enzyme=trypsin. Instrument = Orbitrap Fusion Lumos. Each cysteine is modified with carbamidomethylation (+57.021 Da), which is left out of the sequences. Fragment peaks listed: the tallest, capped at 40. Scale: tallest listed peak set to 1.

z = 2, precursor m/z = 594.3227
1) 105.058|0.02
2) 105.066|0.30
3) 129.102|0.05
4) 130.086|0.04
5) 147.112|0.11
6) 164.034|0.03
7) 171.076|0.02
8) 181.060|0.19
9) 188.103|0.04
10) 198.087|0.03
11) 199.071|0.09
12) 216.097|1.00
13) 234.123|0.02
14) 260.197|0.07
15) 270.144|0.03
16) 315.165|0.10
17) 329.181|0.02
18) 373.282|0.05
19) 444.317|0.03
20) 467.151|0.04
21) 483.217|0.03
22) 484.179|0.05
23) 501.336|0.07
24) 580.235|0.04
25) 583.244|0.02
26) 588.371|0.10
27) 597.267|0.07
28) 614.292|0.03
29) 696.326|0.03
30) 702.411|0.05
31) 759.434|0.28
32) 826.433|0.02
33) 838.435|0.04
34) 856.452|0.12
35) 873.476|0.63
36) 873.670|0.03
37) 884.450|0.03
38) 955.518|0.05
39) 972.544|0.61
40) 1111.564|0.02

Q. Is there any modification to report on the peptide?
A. No, nothing to report.

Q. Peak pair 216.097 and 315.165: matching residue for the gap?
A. The gap equals 99.068 and corresponds to valine (V), which has a residue mass of 99.068.

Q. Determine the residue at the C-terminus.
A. K = lysine.

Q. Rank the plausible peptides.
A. SQVNGNSGALIK (confidence 99%)

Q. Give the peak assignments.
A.
129.10 → y1-H2O
130.09 → y1-NH3
147.11 → y1
188.10 → a2
198.09 → b2-H2O
199.07 → b2-NH3
216.10 → b2
260.20 → y2
315.17 → b3
329.18 → internal SGAL
373.28 → y3
444.32 → y4
501.34 → y5
583.24 → b6-NH3
588.37 → y6
702.41 → y7
759.43 → y8
856.45 → y9-NH3
873.48 → y9
955.52 → y10-NH3
972.54 → y10

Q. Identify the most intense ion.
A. For m/z 216.097, the assignment is b2: the first 2 residues (SQ), charge 1+.